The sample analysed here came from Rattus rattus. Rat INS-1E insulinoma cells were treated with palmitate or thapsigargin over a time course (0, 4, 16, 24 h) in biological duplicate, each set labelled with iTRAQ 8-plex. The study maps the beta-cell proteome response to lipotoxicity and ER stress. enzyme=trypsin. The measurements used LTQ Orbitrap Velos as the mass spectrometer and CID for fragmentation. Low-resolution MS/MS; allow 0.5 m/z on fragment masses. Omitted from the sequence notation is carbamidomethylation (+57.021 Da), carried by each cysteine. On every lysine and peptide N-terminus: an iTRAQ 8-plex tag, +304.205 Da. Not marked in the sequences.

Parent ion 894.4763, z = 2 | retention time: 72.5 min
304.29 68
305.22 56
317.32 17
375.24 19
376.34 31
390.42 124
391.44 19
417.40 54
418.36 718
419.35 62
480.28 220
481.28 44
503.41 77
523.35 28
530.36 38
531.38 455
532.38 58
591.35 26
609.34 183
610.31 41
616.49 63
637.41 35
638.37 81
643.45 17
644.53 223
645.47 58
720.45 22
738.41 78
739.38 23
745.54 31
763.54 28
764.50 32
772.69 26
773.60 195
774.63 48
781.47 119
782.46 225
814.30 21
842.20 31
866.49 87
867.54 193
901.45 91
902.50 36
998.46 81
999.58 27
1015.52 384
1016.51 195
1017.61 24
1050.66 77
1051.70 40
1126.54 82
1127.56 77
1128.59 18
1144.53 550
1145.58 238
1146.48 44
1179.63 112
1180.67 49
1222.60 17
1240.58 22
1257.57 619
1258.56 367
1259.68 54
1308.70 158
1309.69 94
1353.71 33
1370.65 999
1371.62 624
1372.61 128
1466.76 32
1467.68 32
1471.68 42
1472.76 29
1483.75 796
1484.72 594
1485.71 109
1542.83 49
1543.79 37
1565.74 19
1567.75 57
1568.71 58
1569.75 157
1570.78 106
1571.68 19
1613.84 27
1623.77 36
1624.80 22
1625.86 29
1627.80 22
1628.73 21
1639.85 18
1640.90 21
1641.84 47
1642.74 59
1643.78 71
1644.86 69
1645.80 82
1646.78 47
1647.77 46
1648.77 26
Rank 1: LLLENYEEYAAR
How sure: 99%
PTMs: only the fixed ones; Elemental formula: C74[13C]7H126N19[15N]O25; Precursor error: -1.5 ppm; Share of listed intensity explained: 65%; Cleavages seen: 11 of 11; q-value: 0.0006; Protein: Ubiquitin-conjugating enzyme E2 S (Ube2s, B5DFI8); Order not shown by the fragments: none
Annotated peaks: 317.32 is y3; 390.42 is a1; 418.36 is b1; 419.35 is b1 M+1; 480.28 is y4; 481.28 is y4 M+1; 503.41 is a2; 531.38 is b2; 532.38 is b2 M+1; 591.35 is y5-H2O; 609.34 is y5; 610.31 is y5 M+1; 616.49 is a3; 644.53 is b3; 645.47 is b3 M+1; 720.45 is y6-H2O; 738.41 is y6; 739.38 is y6 M+1; 745.54 is a4; 773.60 is b4; 774.63 is b4 M+1; 901.45 is y7; 902.50 is y7 M+1; 998.46 is y8-NH3; 999.58 is y8-NH3 M+1; 1015.52 is y8; 1016.51 is y8 M+1; 1050.66 is b6; 1051.70 is b6 M+1; 1126.54 is y9-H2O; 1144.53 is y9; 1145.58 is y9 M+1; 1179.63 is b7; 1180.67 is b7 M+1; 1240.58 is y10-NH3; 1257.57 is y10; 1258.56 is y10 M+1; 1308.70 is b8; 1309.69 is b8 M+1; 1353.71 is y11-NH3; 1370.65 is y11; 1371.62 is y11 M+1; 1471.68 is b9; 1472.76 is b9 M+1; 1542.83 is b10; 1543.79 is b10 M+1; 1613.84 is b11